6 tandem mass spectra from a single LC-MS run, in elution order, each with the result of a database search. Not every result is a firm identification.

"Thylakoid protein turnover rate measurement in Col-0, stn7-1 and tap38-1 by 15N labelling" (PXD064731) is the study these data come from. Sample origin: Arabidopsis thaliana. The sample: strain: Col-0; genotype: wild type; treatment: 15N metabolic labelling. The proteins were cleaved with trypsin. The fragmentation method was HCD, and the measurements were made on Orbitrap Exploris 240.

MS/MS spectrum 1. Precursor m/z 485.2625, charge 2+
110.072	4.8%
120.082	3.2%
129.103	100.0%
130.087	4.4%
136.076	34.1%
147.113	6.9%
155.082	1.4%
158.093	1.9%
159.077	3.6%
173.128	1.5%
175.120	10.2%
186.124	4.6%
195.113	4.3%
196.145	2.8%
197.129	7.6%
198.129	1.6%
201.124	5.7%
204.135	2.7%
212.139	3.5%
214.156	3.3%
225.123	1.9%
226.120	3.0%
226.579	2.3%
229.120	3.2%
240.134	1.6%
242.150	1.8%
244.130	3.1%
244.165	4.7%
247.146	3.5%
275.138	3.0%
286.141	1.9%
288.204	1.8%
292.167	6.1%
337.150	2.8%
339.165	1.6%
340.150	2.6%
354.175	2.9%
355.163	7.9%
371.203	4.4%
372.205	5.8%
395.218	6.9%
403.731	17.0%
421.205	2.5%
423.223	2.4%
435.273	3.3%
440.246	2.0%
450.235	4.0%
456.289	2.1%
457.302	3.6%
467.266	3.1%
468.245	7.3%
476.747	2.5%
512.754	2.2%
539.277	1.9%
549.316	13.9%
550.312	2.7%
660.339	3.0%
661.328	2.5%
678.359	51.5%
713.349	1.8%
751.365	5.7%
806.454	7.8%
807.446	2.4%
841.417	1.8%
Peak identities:
  175.120 y1
  288.204 y2
  435.273 y3
  549.316 y4
  678.359 y5
  806.454 y6
  403.731 y6++
  292.167 b2
  421.205 b3
  158.093 y1-NH3
  661.328 y5-NH3
  395.218 y6-NH3++
  275.138 b2-NH3
  476.747 precursor-NH3++
  120.082 immonium F
  136.076 immonium Y
Leading candidate: YKENFLR (secure)
Backbone bonds with an ion: 6 of 6
Measured neutral mass: 968.510 Da
Stretches of unproven order: none

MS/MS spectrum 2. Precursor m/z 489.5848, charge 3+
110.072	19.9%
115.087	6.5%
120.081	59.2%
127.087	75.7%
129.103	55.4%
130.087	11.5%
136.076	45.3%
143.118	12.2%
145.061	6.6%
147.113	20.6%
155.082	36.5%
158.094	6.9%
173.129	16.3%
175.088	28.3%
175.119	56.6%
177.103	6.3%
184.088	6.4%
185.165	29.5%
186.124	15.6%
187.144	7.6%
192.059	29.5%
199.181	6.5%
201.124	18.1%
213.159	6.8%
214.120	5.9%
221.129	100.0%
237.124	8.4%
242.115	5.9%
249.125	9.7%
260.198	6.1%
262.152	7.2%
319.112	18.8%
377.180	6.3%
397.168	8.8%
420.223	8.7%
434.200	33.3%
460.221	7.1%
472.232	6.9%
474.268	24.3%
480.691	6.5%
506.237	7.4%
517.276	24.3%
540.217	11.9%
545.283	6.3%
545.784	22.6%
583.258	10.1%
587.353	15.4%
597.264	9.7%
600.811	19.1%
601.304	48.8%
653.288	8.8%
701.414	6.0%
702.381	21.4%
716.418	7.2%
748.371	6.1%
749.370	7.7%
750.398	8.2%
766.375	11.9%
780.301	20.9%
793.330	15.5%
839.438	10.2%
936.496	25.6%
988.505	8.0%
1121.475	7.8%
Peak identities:
  175.119 y1
  517.276 y9++
  545.784 y10++
  377.180 b3
  434.200 b4
  158.094 y1-NH3
  601.304 b6-NH3
  136.076 immonium Y
Leading candidate: YNVGLALGESKC(+57.02)R (uncertain); alternatively IDGKRVTAC(+57.02)STMK (outside chance)
Measured neutral mass: 1465.733 Da

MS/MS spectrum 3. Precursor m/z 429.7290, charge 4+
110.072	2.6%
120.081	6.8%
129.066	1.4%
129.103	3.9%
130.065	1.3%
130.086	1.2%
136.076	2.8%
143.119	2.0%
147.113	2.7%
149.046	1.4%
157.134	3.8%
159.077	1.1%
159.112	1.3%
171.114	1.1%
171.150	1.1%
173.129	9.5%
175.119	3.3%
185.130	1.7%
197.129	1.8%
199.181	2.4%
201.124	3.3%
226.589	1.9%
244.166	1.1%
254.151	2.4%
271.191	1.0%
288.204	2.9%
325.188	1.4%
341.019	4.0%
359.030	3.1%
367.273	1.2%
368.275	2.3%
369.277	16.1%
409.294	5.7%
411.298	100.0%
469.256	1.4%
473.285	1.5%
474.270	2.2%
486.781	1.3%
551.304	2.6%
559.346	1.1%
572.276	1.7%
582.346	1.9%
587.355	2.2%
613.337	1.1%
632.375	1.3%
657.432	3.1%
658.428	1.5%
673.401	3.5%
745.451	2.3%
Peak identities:
  147.113 y1
  486.781 y8++
  551.304 y9++
  129.103 y1-H2O
  130.086 y1-NH3
Leading candidate: SEGELVEAVDRDLRK (uncertain)
Measured neutral mass: 1714.887 Da

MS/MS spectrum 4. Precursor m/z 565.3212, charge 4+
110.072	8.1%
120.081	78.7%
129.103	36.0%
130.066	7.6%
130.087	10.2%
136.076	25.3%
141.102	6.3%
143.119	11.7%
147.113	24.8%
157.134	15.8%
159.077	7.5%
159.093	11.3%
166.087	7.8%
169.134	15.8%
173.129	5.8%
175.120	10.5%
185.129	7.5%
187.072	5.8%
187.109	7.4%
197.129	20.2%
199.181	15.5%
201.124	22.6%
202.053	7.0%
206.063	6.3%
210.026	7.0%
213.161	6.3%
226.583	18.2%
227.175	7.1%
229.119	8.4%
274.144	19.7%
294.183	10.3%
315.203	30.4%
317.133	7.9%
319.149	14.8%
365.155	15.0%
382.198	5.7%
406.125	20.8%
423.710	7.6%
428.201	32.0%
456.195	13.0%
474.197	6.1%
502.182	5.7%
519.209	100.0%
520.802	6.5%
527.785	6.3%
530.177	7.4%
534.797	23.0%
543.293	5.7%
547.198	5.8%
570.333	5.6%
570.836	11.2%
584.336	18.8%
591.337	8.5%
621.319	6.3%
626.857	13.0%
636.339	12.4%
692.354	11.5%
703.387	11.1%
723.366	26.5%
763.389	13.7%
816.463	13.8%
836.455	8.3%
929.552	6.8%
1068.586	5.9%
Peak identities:
  147.113 y1
  315.203 y3
  636.339 y6
  723.366 y7
  836.455 y8
  197.129 b2
  294.183 b3
  527.785 b11++
  584.336 b12++
  129.103 y1-H2O
  130.087 y1-NH3
  201.124 y2-NH3
  274.144 y5-H2O++
  169.134 a2
  110.072 immonium H
  136.076 immonium Y
Leading candidate: VPPVVEHAPAGLIAALSASYPAK (probable)
Backbone bonds with an ion: 9 of 22
Measured neutral mass: 2257.256 Da
Stretches of unproven order: V1-P2, V4-G11, I13-A15, A18-Y20, P21-A22

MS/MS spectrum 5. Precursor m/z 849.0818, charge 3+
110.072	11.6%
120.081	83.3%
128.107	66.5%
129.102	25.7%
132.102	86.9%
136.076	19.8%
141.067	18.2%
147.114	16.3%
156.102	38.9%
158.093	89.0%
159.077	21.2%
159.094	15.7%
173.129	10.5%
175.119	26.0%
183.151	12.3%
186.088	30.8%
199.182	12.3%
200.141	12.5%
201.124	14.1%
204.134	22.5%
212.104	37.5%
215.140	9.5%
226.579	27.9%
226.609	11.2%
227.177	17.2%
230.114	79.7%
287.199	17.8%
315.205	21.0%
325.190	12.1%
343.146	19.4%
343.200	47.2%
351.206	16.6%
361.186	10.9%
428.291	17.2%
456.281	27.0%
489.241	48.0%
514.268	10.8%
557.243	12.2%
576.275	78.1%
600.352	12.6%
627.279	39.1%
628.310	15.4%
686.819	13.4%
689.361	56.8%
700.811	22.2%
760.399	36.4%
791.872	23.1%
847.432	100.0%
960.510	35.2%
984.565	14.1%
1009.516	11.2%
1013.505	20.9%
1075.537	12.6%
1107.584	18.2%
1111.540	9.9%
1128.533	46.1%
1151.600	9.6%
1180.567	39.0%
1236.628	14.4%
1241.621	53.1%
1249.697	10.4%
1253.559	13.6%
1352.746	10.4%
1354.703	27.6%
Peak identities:
  175.119 y1
  361.186 y3
  489.241 y5
  576.275 y6
  689.361 y7
  760.399 y8
  847.432 y9
  960.510 y10
  1107.584 y11
  1236.628 y12
  1180.567 y22++
  186.088 b2
  158.093 a2
  343.146 internal-PNM
  557.243 internal-PNMVD
  110.072 immonium H
  120.081 immonium F
Leading candidate: NAPNMVDIHSTEEFLSALSGAGER (probable)
Backbone bonds with an ion: 11 of 23
Measured neutral mass: 2544.224 Da
Stretches of unproven order: N1-A2, P3-E12, G20-A21, G22-E23
Probably mixed in: TGALLLDGNTLNYFGK (2+), giving y1 147.114, b2 159.077, y2 204.134, b3 230.114, b4 343.200, y3 351.206, b5 456.281, y4 514.268, y5 628.310, y9 1013.505, y10 1128.533, y11 1241.621, y12 1354.703

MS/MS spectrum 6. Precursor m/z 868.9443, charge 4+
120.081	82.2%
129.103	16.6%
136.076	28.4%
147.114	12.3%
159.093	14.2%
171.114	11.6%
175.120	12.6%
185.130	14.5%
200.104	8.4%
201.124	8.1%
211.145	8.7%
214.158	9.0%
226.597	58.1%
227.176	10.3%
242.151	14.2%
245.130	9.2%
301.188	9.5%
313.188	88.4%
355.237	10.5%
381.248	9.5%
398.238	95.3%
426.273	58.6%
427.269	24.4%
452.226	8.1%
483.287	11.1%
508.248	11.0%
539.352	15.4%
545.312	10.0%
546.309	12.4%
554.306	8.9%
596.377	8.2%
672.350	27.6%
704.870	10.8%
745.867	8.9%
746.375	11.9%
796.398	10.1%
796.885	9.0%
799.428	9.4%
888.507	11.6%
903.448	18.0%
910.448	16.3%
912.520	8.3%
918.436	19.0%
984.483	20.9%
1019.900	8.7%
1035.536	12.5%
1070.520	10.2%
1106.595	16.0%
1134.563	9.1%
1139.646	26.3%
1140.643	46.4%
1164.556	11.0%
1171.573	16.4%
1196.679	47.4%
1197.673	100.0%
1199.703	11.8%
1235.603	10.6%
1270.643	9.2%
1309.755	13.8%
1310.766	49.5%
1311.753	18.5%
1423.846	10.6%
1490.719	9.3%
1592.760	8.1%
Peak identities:
  175.120 y1
  672.350 y5
  1070.520 y9
  1171.573 y10
  1270.643 y11
  1490.719 y13
  745.867 y13++
  796.398 y14++
  910.448 y16++
  1134.563 y31+++
  888.507 b9
  1106.595 b11
  546.309 internal-PHPLT
  120.081 immonium F
  136.076 immonium Y
  159.093 immonium W
  746.375 y13++ iso1
Leading candidate: APHPLTGLTFAVSDVFDITGYVTGFGHPDWVR (probable)
Backbone bonds with an ion: 11 of 31
Measured neutral mass: 3471.748 Da
Stretches of unproven order: P2-T9, F10-A11, V12-F16, D17-I18, G20-Y21, G24-H27, P28-V31
Probably mixed in: IAQIIGPVLDVAFPPGK (2+), giving y1 147.114, b2 185.130, y3 301.188, b3 313.188, b4 426.273, y5 545.312, b6 596.377, y11 1139.646, y12 1196.679, y13 1309.755